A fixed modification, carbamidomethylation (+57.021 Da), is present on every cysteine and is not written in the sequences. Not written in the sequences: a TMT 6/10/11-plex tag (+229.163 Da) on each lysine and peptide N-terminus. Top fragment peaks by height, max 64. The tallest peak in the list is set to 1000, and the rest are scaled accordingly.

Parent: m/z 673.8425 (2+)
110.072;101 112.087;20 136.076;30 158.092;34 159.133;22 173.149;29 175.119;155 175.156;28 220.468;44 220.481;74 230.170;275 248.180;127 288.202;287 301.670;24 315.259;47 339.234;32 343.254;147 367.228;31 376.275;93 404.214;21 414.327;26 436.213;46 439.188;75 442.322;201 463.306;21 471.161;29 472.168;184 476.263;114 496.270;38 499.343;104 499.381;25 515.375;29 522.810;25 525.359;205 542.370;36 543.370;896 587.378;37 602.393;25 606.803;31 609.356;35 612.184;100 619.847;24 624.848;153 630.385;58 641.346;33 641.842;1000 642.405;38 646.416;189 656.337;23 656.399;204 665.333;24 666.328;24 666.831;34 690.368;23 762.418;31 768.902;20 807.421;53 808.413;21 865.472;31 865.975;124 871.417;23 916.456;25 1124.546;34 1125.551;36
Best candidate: HELM(+15.99)DMLGR
Estimated confidence: fairly confident
Also possible: none
Error: +1.4 ppm
Bonds covered: 5 of 8
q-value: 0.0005
Source protein: GTPase Era (era, A0A6P1ZP37)
Position in protein: 275-283
Protein's organism: Oceanidesulfovibrio marinus
Residues whose order the peaks leave open: M4-D5, M6-G8
Fragment annotation: 641.842 = precursor-CH4SO(2+); 230.170 = tag ion; 175.119 = y1; 476.263 = y4; 110.072 = imm. H; 807.421 = b5-CH4SO; 436.213 = b5(2+); 496.270 = b2; 609.356 = b3; 158.092 = y1-NH3; 339.234 = a1; 367.228 = b1; 916.456 = y8-CH4SO; 665.333 = precursor-NH3(2+); 871.417 = b5; 112.087 = imm. R-NH3

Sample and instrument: Derived from Oceanidesulfovibrio marinus. Recorded for this sample: run type: fraction series; strain: CS1; material: cells. Cleaved with trypsin. Acquired on Q Exactive Plus with HCD.